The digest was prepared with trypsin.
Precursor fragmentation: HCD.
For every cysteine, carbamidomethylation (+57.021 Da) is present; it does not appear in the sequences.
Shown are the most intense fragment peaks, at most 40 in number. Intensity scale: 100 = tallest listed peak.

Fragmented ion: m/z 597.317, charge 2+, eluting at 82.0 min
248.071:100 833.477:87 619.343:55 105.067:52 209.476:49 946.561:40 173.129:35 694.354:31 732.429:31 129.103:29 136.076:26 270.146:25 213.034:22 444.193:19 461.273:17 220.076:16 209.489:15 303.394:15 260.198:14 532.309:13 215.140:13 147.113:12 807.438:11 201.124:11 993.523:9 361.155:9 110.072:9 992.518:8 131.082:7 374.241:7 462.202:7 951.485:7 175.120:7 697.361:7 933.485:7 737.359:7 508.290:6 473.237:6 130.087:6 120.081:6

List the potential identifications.
1. SCITISASNLK, probability 99%

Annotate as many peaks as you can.
129.103 y1-H2O, 130.087 y1-NH3, 147.113 y1, 173.129 internal IS-CO, 201.124 internal IS, 215.140 internal IT, 220.076 a2, 248.071 b2, 260.198 y2, 361.155 b3, 374.241 y3, 444.193 b4-H2O, 461.273 y4, 462.202 b4, 532.309 y5, 619.343 y6, 732.429 y7, 833.477 y8, 946.561 y9

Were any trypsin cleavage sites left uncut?
None were missed.